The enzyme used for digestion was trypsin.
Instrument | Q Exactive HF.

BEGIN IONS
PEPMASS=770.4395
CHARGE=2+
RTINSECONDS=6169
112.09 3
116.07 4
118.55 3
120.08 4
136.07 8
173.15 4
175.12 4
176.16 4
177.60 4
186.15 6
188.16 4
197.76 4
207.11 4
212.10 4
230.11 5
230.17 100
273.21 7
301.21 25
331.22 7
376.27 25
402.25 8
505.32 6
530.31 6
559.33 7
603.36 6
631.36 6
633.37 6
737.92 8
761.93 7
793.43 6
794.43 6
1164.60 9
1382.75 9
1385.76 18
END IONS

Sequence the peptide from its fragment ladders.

The uncharged mass of the precursor at m/z 770.4395 (2+) is 1538.864 Da.

y-ion series, C-terminus onward, starting at 19.018 (water plus a proton):
y1 376.27: +357.25 = K(+229.16)
y2 505.32: +129.05 = E
y3 633.37: +128.05 = Q
Between the last y ion and the whole peptide (MH+): 906.50 = a gap that this step does not resolve

Beginning at a proton (1.007), read the b ions from the N-terminus:
b1 301.21: +300.20 = A with the terminal +229.16
b2 402.25: +101.04 = T
b3 530.31: +128.06 = Q
b4 631.36: +101.05 = T
b5 794.43: +163.07 = Y
b(n) 1164.60: +370.17 = a gap that this step does not resolve
Difference between MH+ less water and the last b ion: 357.26 = K(+229.16)

Given the precursor mass, the b ion at 794.43 and the y ion at 633.37 break bonds that are 113.08 apart: L/I

The match is [TMT6plex]-ATQTYLQEK[TMT6plex] (calculated mass 1538.871 Da). These steps cannot tell L from I.

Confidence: almost certain, 99%
Ions assigned:
* 136.07 = imm Y
* 230.17 = cleaved tag
* 273.21 = a1
* 301.21 = b1
* 376.27 = y1
* 402.25 = b2
* 505.32 = y2
* 530.31 = b3
* 603.36 = a4
* 631.36 = b4
* 633.37 = y3
* 761.93 = parent-NH3++
* 794.43 = b5
* 1164.60 = b8